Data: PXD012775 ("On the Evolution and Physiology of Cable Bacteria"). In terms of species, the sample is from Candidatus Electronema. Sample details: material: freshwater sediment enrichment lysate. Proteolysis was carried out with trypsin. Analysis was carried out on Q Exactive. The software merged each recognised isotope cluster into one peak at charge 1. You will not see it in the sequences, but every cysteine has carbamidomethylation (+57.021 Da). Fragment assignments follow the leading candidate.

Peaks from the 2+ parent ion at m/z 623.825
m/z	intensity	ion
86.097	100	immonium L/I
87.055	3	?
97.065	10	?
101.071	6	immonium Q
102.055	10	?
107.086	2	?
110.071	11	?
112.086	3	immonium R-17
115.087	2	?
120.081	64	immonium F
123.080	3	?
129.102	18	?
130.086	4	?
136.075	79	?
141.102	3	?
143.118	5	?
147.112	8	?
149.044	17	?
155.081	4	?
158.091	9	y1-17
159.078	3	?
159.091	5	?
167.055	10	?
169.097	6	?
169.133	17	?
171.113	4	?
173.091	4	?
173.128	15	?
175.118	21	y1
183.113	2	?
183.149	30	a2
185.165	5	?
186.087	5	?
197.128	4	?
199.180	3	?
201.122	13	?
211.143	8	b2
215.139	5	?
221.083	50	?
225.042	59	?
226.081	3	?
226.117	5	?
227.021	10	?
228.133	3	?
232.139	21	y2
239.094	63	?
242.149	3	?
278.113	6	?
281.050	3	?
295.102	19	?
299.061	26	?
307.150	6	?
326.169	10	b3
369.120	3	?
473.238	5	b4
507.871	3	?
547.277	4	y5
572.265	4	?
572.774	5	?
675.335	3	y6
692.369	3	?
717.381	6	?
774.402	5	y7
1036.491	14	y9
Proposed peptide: PLDFVQSLDGR (likely)
Precursor neutral mass: 1245.635 Da